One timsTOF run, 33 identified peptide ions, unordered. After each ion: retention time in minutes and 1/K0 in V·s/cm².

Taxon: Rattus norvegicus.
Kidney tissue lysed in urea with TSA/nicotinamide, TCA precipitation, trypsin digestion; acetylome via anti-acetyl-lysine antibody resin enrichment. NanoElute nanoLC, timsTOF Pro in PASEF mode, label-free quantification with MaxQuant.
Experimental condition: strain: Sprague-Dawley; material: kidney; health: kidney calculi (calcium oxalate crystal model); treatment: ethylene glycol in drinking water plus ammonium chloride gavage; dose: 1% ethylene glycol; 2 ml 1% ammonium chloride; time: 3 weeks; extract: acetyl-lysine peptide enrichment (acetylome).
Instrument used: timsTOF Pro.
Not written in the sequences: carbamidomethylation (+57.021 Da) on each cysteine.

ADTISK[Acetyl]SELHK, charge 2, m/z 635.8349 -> 1/K0 0.983, RT 13.7 min
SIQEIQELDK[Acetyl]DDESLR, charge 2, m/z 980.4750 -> 1/K0 1.162, RT 36.1 min
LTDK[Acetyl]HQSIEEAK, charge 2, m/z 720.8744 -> 1/K0 1.019, RT 9.5 min
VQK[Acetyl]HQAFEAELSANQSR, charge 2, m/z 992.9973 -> 1/K0 1.194, RT 20.5 min
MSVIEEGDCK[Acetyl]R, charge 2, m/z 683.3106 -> 1/K0 0.952, RT 19.2 min
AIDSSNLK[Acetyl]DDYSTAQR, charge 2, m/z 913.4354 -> 1/K0 1.133, RT 24.3 min
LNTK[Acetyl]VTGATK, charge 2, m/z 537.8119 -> 1/K0 0.877, RT 11.8 min
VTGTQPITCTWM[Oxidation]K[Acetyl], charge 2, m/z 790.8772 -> 1/K0 1.055, RT 36.2 min
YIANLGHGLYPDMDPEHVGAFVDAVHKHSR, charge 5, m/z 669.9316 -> 1/K0 0.925, RT 41.4 min
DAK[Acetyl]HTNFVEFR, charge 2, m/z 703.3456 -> 1/K0 1.010, RT 27.7 min
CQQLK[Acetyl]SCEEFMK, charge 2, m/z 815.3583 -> 1/K0 1.070, RT 25.9 min
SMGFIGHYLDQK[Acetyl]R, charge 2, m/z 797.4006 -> 1/K0 1.109, RT 37.3 min
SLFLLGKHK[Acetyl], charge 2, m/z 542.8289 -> 1/K0 0.928, RT 34.1 min
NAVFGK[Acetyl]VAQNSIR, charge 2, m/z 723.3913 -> 1/K0 1.014, RT 30.8 min
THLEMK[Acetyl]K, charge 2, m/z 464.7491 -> 1/K0 0.836, RT 8.8 min
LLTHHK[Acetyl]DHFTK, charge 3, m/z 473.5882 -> 1/K0 0.788, RT 8.0 min
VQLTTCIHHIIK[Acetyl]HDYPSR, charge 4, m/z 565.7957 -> 1/K0 0.875, RT 28.3 min
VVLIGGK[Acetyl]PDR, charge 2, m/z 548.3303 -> 1/K0 0.890, RT 26.8 min
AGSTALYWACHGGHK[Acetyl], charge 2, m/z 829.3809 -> 1/K0 1.128, RT 24.0 min
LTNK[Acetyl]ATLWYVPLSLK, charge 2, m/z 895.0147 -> 1/K0 1.162, RT 53.2 min
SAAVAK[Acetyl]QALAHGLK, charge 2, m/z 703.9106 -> 1/K0 1.077, RT 25.1 min
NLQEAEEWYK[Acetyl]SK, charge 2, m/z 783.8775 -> 1/K0 1.036, RT 31.7 min
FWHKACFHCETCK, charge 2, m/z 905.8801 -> 1/K0 1.146, RT 9.7 min
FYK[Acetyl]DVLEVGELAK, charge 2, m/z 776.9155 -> 1/K0 1.082, RT 48.5 min
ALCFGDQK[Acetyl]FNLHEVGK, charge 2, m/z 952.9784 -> 1/K0 1.207, RT 39.1 min
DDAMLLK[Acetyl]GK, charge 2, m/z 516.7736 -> 1/K0 0.857, RT 27.4 min
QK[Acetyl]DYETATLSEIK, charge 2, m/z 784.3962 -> 1/K0 1.038, RT 30.6 min
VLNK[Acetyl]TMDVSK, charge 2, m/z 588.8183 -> 1/K0 0.896, RT 19.9 min
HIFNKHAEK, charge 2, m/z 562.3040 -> 1/K0 0.900, RT 5.1 min
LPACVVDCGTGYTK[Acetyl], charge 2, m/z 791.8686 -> 1/K0 1.063, RT 33.8 min
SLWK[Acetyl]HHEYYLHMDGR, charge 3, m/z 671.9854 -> 1/K0 0.930, RT 25.8 min
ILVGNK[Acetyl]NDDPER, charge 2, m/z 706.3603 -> 1/K0 0.993, RT 18.6 min
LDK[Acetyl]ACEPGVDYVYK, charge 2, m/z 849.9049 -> 1/K0 1.065, RT 30.5 min